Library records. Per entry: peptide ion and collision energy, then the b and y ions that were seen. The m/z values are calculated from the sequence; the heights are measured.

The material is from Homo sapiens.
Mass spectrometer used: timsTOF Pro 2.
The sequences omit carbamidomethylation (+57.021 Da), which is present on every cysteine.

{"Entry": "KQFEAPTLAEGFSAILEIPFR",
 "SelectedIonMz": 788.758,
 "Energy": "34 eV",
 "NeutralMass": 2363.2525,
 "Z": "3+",
 "peaks": [[387.729, 999, "y6++"], [419.240, 704, "y3"], [479.790, 687, "y8++"], [493.769, 641, "b9++"], [532.324, 306, "y4"], [533.272, 416, "b4"], [558.290, 716, "b10++"], [586.801, 433, "b11++"], [604.309, 485, "b5"], [660.335, 502, "b12++"], [661.367, 855, "y5"], [703.851, 560, "b13++"], [739.370, 537, "b14++"], [774.451, 728, "y6"], [795.912, 421, "b15++"], [802.409, 410, "b7"], [832.456, 323, "y15++"], [852.454, 64, "b16++"], [887.535, 543, "y7"], [915.493, 323, "b8"], [916.501, 243, "y17++"], [916.975, 393, "b17++"], [958.572, 445, "y8"], [973.517, 699, "b18++"], [986.531, 306, "b9"], [1045.604, 277, "y9"], [1115.573, 352, "b10"], [1172.595, 185, "b11"], [1249.694, 266, "y11"], [1319.663, 121, "b12"], [1406.695, 456, "b13"]]}

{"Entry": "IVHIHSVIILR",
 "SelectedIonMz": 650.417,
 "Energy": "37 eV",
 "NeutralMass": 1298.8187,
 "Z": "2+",
 "peaks": [[401.287, 147, "y3"], [463.303, 260, "b4"], [600.362, 165, "b5"], [613.440, 431, "y5"], [687.394, 175, "b6"], [700.472, 999, "y6"], [786.462, 287, "b7"], [837.531, 294, "y7"], [899.546, 32, "b8"], [950.615, 217, "y8"], [1012.630, 193, "b9"], [1087.673, 365, "y9"], [1125.714, 119, "b10"]]}

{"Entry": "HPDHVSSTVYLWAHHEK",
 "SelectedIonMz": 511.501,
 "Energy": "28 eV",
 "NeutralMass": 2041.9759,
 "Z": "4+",
 "peaks": [[337.156, 813, "b6++"], [350.146, 646, "b3"], [413.214, 579, "y3"], [431.196, 919, "b8++"], [460.741, 919, "y7++"], [480.730, 559, "b9++"], [487.205, 533, "b4"], [542.272, 913, "y8++"], [550.273, 766, "y4"], [562.262, 579, "b10++"], [586.273, 386, "b5"], [591.806, 719, "y9++"], [618.804, 999, "b11++"], [621.310, 806, "y5"], [673.305, 320, "b6"], [711.844, 473, "b12++"], [729.362, 979, "y12++"], [807.390, 666, "y6"], [847.426, 706, "y14++"], [861.385, 313, "b8"], [920.474, 719, "y7"], [960.453, 566, "b9"], [1083.537, 280, "y8"], [1123.517, 533, "b10"], [1182.605, 373, "y9"], [1236.601, 393, "b11"]]}

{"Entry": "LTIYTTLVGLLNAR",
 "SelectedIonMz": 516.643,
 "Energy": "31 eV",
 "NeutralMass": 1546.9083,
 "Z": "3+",
 "peaks": [[360.199, 723, "y3"], [473.283, 400, "y4"], [491.286, 476, "b4"], [586.367, 400, "y5"], [643.389, 740, "y6"], [693.382, 329, "b6"], [742.457, 999, "y7"], [855.541, 441, "y8"], [1057.636, 276, "y10"]]}

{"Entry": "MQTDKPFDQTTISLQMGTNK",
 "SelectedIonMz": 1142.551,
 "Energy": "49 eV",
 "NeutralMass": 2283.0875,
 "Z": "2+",
 "peaks": [[361.154, 920, "b3"], [419.225, 697, "y4"], [476.181, 973, "b4"], [550.265, 539, "y5"], [604.276, 237, "b5"], [878.440, 999, "y8"], [963.424, 145, "b8"], [1091.483, 657, "b9"], [1092.572, 868, "y10"]]}

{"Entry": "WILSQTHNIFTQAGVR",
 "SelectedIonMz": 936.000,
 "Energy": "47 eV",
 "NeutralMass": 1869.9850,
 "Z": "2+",
 "peaks": [[331.209, 999, "y3"], [402.246, 323, "y4"], [413.255, 305, "b3"], [631.352, 487, "y6"], [729.393, 341, "b6"], [778.421, 408, "y7"], [866.452, 432, "b7"], [891.505, 414, "y8"], [980.495, 615, "b8"], [1005.548, 402, "y9"], [1093.579, 798, "b9"], [1142.607, 250, "y10"], [1243.654, 384, "y11"], [1371.713, 274, "y12"]]}

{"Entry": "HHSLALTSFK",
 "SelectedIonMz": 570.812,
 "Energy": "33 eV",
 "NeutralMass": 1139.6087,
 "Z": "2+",
 "peaks": [[275.125, 999, "b2"], [381.213, 738, "y3"], [475.241, 619, "b4"], [546.278, 731, "b5"], [659.362, 470, "b6"], [666.382, 597, "y6"], [760.410, 611, "b7"], [847.442, 455, "b8"], [866.498, 403, "y8"]]}

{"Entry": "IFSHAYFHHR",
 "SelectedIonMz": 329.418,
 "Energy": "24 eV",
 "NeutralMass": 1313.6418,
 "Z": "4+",
 "peaks": [[225.122, 284, "y3++"], [298.656, 261, "y4++"], [312.178, 623, "y2"], [380.188, 166, "y5++"], [415.706, 259, "y6++"], [449.237, 152, "y3"], [484.236, 218, "y7++"], [527.752, 212, "y8++"], [570.772, 19, "b9++"], [596.305, 442, "y4"], [759.369, 999, "y5"], [830.406, 251, "y6"]]}

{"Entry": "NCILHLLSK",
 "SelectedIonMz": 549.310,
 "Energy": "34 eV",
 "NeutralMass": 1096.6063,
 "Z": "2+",
 "peaks": [[347.229, 587, "y3"], [597.372, 999, "y5"], [638.308, 509, "b5"], [710.456, 593, "y6"], [751.392, 188, "b6"], [823.540, 242, "y7"], [951.508, 145, "b8"]]}

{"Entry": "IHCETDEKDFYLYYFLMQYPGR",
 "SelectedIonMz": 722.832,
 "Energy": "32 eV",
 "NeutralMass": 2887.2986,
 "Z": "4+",
 "peaks": [[246.632, 90, "y4++"], [329.193, 769, "y3"], [492.257, 539, "y4"], [540.224, 679, "b4"], [587.789, 849, "y9++"], [620.315, 659, "y5"], [751.356, 939, "y6"], [776.343, 689, "b12++"], [857.875, 809, "b13++"], [864.440, 829, "y7"], [885.341, 539, "b7"], [939.406, 789, "b14++"], [1011.508, 500, "y8"], [1012.940, 480, "b15++"], [1013.436, 999, "b8"], [1069.482, 669, "b16++"], [1199.032, 839, "b18++"]]}

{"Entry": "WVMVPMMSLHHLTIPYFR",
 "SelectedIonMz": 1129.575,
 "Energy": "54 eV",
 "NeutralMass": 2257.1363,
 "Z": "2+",
 "peaks": [[286.155, 508, "b2"], [417.195, 999, "b3"], [516.264, 310, "b4"], [582.303, 300, "y4"], [695.388, 110, "y5"], [744.357, 172, "b6"], [796.435, 314, "y6"], [909.519, 429, "y7"], [962.430, 190, "b8"], [1046.578, 407, "y8"], [1183.637, 195, "y9"], [1212.573, 164, "b10"], [1349.632, 455, "b11"], [1383.753, 119, "y11"], [1514.794, 62, "y12"], [1563.763, 44, "b13"], [1645.834, 97, "y13"], [1676.847, 115, "b14"]]}

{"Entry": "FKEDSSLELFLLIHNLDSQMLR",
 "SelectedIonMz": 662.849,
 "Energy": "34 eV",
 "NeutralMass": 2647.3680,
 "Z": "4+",
 "peaks": [[288.203, 250, "y2"], [405.213, 959, "b3"], [468.719, 999, "b8++"], [557.277, 742, "y9++"], [613.819, 391, "y10++"], [634.334, 493, "y5"], [670.361, 614, "y11++"], [694.304, 547, "b6"], [726.903, 628, "y12++"], [749.361, 655, "y6"], [800.437, 763, "y13++"], [807.388, 776, "b7"], [856.979, 358, "y14++"], [936.431, 554, "b8"], [976.488, 189, "y8"], [1049.515, 236, "b9"], [1113.547, 520, "y9"]]}

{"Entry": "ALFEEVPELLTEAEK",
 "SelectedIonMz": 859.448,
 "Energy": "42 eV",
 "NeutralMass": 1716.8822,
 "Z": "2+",
 "peaks": [[332.197, 332, "b3"], [461.239, 68, "b4"], [476.235, 73, "y4"], [577.283, 140, "y5"], [590.282, 287, "b5"], [689.350, 287, "b6"], [690.367, 167, "y6"], [786.403, 104, "b7"], [803.451, 104, "y7"], [932.494, 104, "y8"], [1029.546, 999, "y9"], [1128.615, 178, "y10"], [1257.657, 94, "y11"], [1386.700, 62, "y12"], [1533.768, 66, "y13"]]}

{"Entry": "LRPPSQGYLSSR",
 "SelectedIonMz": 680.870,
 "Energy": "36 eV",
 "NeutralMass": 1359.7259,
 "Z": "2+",
 "peaks": [[270.192, 812, "b2"], [682.352, 915, "y6"], [736.410, 999, "b7"], [810.410, 84, "y7"], [897.442, 392, "y8"], [1012.557, 952, "b9"], [1091.548, 952, "y10"], [1186.621, 271, "b11"]]}